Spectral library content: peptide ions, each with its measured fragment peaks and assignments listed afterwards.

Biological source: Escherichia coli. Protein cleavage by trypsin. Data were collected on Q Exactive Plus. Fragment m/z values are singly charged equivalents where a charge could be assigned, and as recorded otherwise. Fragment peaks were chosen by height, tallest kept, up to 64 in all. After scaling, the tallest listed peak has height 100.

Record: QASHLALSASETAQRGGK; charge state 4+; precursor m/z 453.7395
mz=101.071 | i=25 | label=a1
mz=102.055 | i=5 | label=imm(E)
mz=120.081 | i=3
mz=129.066 | i=16
mz=129.102 | i=6 | label=y1-H2O
mz=130.086 | i=2 | label=y1-NH3
mz=131.082 | i=10 | label=y3(2+)
mz=147.113 | i=8 | label=y1
mz=155.081 | i=2
mz=157.133 | i=7 | label=internal-LA-CO
mz=159.076 | i=10 | label=internal-AS
mz=183.113 | i=3 | label=internal-LS-H2O
mz=185.128 | i=5 | label=internal-LA
mz=189.087 | i=5 | label=internal-SE-CO
mz=189.598 | i=2
mz=197.128 | i=4
mz=201.124 | i=4 | label=internal-LS
mz=203.596 | i=2 | label=b4-H2O(2+)
mz=217.081 | i=7 | label=internal-SE
mz=229.118 | i=9
mz=242.150 | i=5
mz=254.147 | i=2
mz=261.156 | i=2 | label=y3
mz=379.175 | i=2
mz=386.708 | i=5
mz=390.237 | i=4
mz=395.715 | i=2 | label=b8-H2O(2+)
mz=396.207 | i=3 | label=b8-NH3(2+)
mz=406.183 | i=14 | label=b4-H2O
mz=407.166 | i=10 | label=b4-NH3
mz=417.255 | i=4 | label=y4
mz=423.727 | i=7 | label=y8(2+)
mz=425.208 | i=5
mz=444.985 | i=2
mz=445.228 | i=2
mz=494.255 | i=2
mz=519.266 | i=12 | label=b5-H2O
mz=520.253 | i=22 | label=b5-NH3
mz=545.320 | i=9 | label=y5
mz=550.266 | i=27
mz=590.298 | i=2
mz=590.305 | i=17 | label=b6-H2O
mz=591.289 | i=41 | label=b6-NH3
mz=601.306 | i=2
mz=616.353 | i=18 | label=y6
mz=665.291 | i=90
mz=704.374 | i=10 | label=b7-NH3
mz=717.398 | i=42 | label=y7
mz=773.390 | i=6
mz=778.376 | i=100
mz=791.403 | i=2 | label=b8-NH3
mz=828.433 | i=7 | label=y8-H2O
mz=846.438 | i=8 | label=y8
mz=915.465 | i=7 | label=y9-H2O
mz=933.475 | i=52 | label=y9
mz=1004.513 | i=35 | label=y10
mz=1073.536 | i=13 | label=y11-H2O
mz=1091.543 | i=59 | label=y11
mz=1154.388 | i=2
mz=1204.629 | i=21 | label=y12
mz=1275.663 | i=17 | label=y13
mz=1388.750 | i=4 | label=y14
mz=1525.808 | i=8 | label=y15
mz=1793.922 | i=30
Chance of being right: 99%

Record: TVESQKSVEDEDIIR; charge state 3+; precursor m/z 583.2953
mz=101.072 | i=9 | label=imm(Q)
mz=102.055 | i=2 | label=imm(E)
mz=112.051 | i=3
mz=128.107 | i=2
mz=129.103 | i=14
mz=143.118 | i=4
mz=156.038 | i=2
mz=158.564 | i=6
mz=171.113 | i=9
mz=173.129 | i=100 | label=a2
mz=175.119 | i=5 | label=y1
mz=178.053 | i=4
mz=201.124 | i=28 | label=b2
mz=210.026 | i=3
mz=220.652 | i=2
mz=222.400 | i=2
mz=271.009 | i=2
mz=288.204 | i=4 | label=y2
mz=401.287 | i=6 | label=y3
mz=448.718 | i=2
mz=449.720 | i=3
mz=472.289 | i=8
mz=490.717 | i=2
mz=516.317 | i=3 | label=y4
mz=543.752 | i=2 | label=b10-NH3(2+)
mz=548.219 | i=2
mz=571.361 | i=3
mz=574.277 | i=5
mz=593.803 | i=3 | label=y10-NH3(2+)
mz=634.245 | i=3
mz=645.351 | i=4 | label=y5
mz=672.401 | i=22
mz=709.858 | i=5 | label=y12(2+)
mz=710.862 | i=5
mz=743.441 | i=4
mz=756.859 | i=2
mz=760.383 | i=9 | label=b7
mz=766.526 | i=2
mz=824.501 | i=12
mz=842.521 | i=18
mz=843.511 | i=6
mz=889.420 | i=10 | label=y7
mz=988.501 | i=3 | label=b9
mz=1075.528 | i=33 | label=y9
mz=1203.611 | i=6
mz=1203.626 | i=5 | label=y10
mz=1529.746 | i=44 | label=y13-H2O
mz=1547.754 | i=93 | label=y13
mz=1554.594 | i=2
Chance of being right: 99%

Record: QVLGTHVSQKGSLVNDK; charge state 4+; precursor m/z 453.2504
mz=101.072 | i=5 | label=a1
mz=102.055 | i=10
mz=110.072 | i=17 | label=imm(H)
mz=129.102 | i=42 | label=y1-H2O
mz=133.986 | i=5
mz=134.045 | i=8
mz=147.113 | i=21 | label=y1
mz=158.565 | i=5
mz=158.576 | i=4
mz=175.119 | i=6
mz=183.112 | i=37
mz=200.139 | i=7 | label=a2
mz=205.915 | i=66
mz=215.139 | i=9
mz=219.080 | i=4
mz=223.926 | i=11
mz=241.935 | i=6
mz=281.913 | i=9
mz=309.671 | i=7 | label=b6-H2O(2+)
mz=313.888 | i=6
mz=315.318 | i=4
mz=331.715 | i=4
mz=347.204 | i=8
mz=357.912 | i=100
mz=369.122 | i=6
mz=411.171 | i=7
mz=435.204 | i=8
mz=437.904 | i=8 | label=y12(3+)
mz=475.254 | i=10 | label=y4
mz=484.925 | i=9
mz=538.288 | i=18 | label=y10(2+)
mz=539.315 | i=9
mz=588.327 | i=6 | label=y5
mz=601.136 | i=4
mz=618.332 | i=7 | label=b6-H2O
mz=623.842 | i=4
mz=656.858 | i=5
mz=682.429 | i=5
mz=732.388 | i=18 | label=y7
mz=911.197 | i=4
mz=1280.552 | i=5
mz=1469.774 | i=31 | label=y14
mz=1582.853 | i=50 | label=y15
mz=1791.967 | i=29
Chance of being right: 99%

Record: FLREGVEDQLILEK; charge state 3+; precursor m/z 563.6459
mz=101.071 | i=5 | label=imm(Q)
mz=102.055 | i=12 | label=imm(E)
mz=120.081 | i=47 | label=imm(F)
mz=129.102 | i=19 | label=y1-H2O
mz=130.086 | i=8 | label=y1-NH3
mz=136.075 | i=9
mz=142.032 | i=8
mz=147.113 | i=14 | label=y1
mz=158.456 | i=4
mz=159.092 | i=5
mz=160.043 | i=28
mz=173.128 | i=8
mz=175.119 | i=5
mz=176.020 | i=57
mz=178.053 | i=11
mz=183.113 | i=2
mz=201.123 | i=3
mz=212.041 | i=31
mz=227.066 | i=3
mz=227.175 | i=3
mz=233.165 | i=17 | label=a2
mz=240.134 | i=5
mz=244.093 | i=4
mz=245.030 | i=3
mz=258.145 | i=7 | label=y2-H2O
mz=261.144 | i=12
mz=262.056 | i=100
mz=276.155 | i=13 | label=y2
mz=304.166 | i=28
mz=325.669 | i=2
mz=353.066 | i=10
mz=355.122 | i=3
mz=389.241 | i=33 | label=y3
mz=417.252 | i=12
mz=473.736 | i=4 | label=b8(2+)
mz=502.325 | i=25 | label=y4
mz=537.764 | i=5 | label=b9(2+)
mz=554.275 | i=11
mz=554.786 | i=5
mz=571.285 | i=2
mz=603.322 | i=14 | label=b5
mz=615.407 | i=18 | label=y5
mz=653.828 | i=3
mz=671.316 | i=3
mz=674.398 | i=70 | label=a6
mz=684.362 | i=6
mz=702.388 | i=39 | label=b6
mz=714.881 | i=3 | label=y12(2+)
mz=726.430 | i=4 | label=y6-NH3
mz=743.460 | i=6 | label=y6
mz=796.436 | i=3
mz=831.435 | i=13 | label=b7
mz=858.486 | i=14 | label=y7
mz=946.462 | i=6 | label=b8
mz=963.490 | i=7
mz=987.524 | i=5 | label=y8
mz=1056.515 | i=3 | label=b9-H2O
mz=1074.507 | i=10 | label=b9
mz=1075.525 | i=3
mz=1125.603 | i=23 | label=y10-H2O
mz=1206.601 | i=10
mz=1258.676 | i=5
mz=1387.730 | i=14
mz=1486.803 | i=30
Chance of being right: 99%

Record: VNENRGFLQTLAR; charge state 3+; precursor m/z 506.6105
mz=101.071 | i=2 | label=imm(Q)
mz=101.823 | i=1
mz=110.072 | i=9
mz=113.702 | i=1
mz=117.753 | i=1
mz=118.910 | i=1
mz=120.081 | i=9 | label=imm(F)
mz=129.102 | i=4
mz=130.087 | i=4
mz=136.076 | i=12
mz=147.113 | i=2
mz=152.056 | i=3
mz=158.409 | i=3
mz=175.119 | i=4 | label=y1
mz=176.020 | i=2
mz=178.053 | i=6
mz=187.107 | i=2
mz=197.092 | i=4 | label=b2-NH3
mz=210.026 | i=4
mz=210.045 | i=1
mz=217.138 | i=1
mz=224.010 | i=1
mz=230.737 | i=1
mz=359.241 | i=5 | label=y3
mz=368.192 | i=2
mz=386.689 | i=1
mz=395.706 | i=2
mz=408.153 | i=1
mz=419.994 | i=1
mz=443.231 | i=2
mz=460.288 | i=15 | label=y4
mz=488.251 | i=3
mz=521.272 | i=2
mz=533.079 | i=2
mz=564.282 | i=1
mz=571.319 | i=2 | label=y5-NH3
mz=630.312 | i=1
mz=633.580 | i=2
mz=633.669 | i=3
mz=643.854 | i=3 | label=y11-H2O(2+)
mz=644.347 | i=3 | label=y11-NH3(2+)
mz=692.849 | i=1
mz=701.364 | i=11 | label=y12-NH3(2+)
mz=715.356 | i=6
mz=800.364 | i=2 | label=b7-NH3
mz=817.395 | i=2 | label=b7
mz=930.472 | i=2 | label=b8
mz=1014.474 | i=20
mz=1175.676 | i=26 | label=y10
mz=1304.708 | i=58 | label=y11
mz=1376.423 | i=1
mz=1403.159 | i=2
mz=1418.748 | i=100 | label=y12
Chance of being right: 99%

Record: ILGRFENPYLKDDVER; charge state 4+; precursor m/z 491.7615
mz=104.143 | i=6
mz=110.071 | i=7
mz=115.087 | i=17
mz=119.051 | i=6
mz=120.081 | i=100 | label=imm(F)
mz=129.102 | i=97
mz=136.075 | i=60 | label=imm(Y)
mz=143.118 | i=9
mz=158.510 | i=14
mz=171.149 | i=28
mz=175.120 | i=55 | label=y1
mz=178.053 | i=8
mz=185.091 | i=6
mz=187.109 | i=6
mz=199.144 | i=11
mz=199.180 | i=57 | label=a2
mz=228.099 | i=7
mz=233.128 | i=7
mz=283.144 | i=33
mz=311.137 | i=12
mz=332.191 | i=9
mz=336.020 | i=7
mz=356.201 | i=7
mz=403.230 | i=29 | label=y3
mz=408.215 | i=21
mz=461.207 | i=7
mz=509.273 | i=12
mz=518.259 | i=9 | label=y4
mz=566.304 | i=41
mz=567.795 | i=8 | label=y9(2+)
mz=574.287 | i=8
mz=604.283 | i=55
mz=617.653 | i=40 | label=y15(3+)
mz=633.282 | i=76 | label=y5
mz=634.071 | i=15
mz=637.341 | i=13
mz=717.367 | i=75
mz=761.383 | i=65 | label=y6
mz=874.466 | i=65 | label=y7
mz=875.455 | i=34
mz=977.471 | i=12
mz=1737.860 | i=31 | label=y14
mz=1851.930 | i=43
Chance of being right: 99%